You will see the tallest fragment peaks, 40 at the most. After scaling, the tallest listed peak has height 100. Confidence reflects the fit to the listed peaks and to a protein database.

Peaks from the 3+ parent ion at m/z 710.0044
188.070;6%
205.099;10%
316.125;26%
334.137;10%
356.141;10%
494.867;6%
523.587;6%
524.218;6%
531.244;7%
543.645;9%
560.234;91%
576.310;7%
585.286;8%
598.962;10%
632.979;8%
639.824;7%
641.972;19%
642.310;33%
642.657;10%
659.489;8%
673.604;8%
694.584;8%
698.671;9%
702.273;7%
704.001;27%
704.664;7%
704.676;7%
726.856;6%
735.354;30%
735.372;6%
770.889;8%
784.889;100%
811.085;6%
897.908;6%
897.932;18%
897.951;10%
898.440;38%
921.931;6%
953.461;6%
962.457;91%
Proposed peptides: {"GTKDEGPKEVQHYVPEEW": "90%"}
PTMs: none | Explained intensity: 67% | Cleavages seen: 7 of 17 | From protein: G-protein coupled receptor 37-like 1 (Gpr37l1, Q99JG2) | Protein positions: 47-64 | Species: Mus musculus | Precursor neutral mass: 2126.991 Da | Residues whose order the peaks leave open: G1-E5, P7-Q11, H12-Y13, P15-E16
Ions assigned:
188.070;6% <n/a>
205.099;10% <y1>
316.125;26% <y2-H2O>
334.137;10% <y2>
356.141;10% <n/a>
494.867;6% <n/a>
523.587;6% <n/a>
524.218;6% <n/a>
531.244;7% <b5>
543.645;9% <n/a>
560.234;91% <y4>
576.310;7% <n/a>
585.286;8% <b11^2>
598.962;10% <n/a>
632.979;8% <n/a>
639.824;7% <n/a>
641.972;19% <n/a>
642.310;33% <n/a>
642.657;10% <n/a>
659.489;8% <n/a>
673.604;8% <n/a>
694.584;8% <n/a>
698.671;9% <n/a>
702.273;7% <n/a>
704.001;27% <p-H2O^3>
704.664;7% <n/a>
704.676;7% <n/a>
726.856;6% <n/a>
735.354;30% <b13^2>
735.372;6% <n/a>
770.889;8% <y12^2>
784.889;100% <b14^2>
811.085;6% <n/a>
897.908;6% <n/a>
897.932;18% <b16^2>
897.951;10% <n/a>
898.440;38% <b16^2+i>
921.931;6% <n/a>
953.461;6% <b17-H2O^2>
962.457;91% <b17^2>

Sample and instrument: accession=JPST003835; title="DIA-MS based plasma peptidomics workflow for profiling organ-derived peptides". The origin of the sample is Mus musculus. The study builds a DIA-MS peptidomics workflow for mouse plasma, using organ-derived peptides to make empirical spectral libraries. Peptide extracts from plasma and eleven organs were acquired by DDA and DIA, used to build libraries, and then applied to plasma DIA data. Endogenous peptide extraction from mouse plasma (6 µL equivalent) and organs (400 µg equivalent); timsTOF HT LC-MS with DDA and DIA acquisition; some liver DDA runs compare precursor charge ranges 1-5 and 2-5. Recorded for this sample: material: cerebellum; extract: endogenous peptide extract. Digestion enzyme: none used. Instrument = timsTOF HT.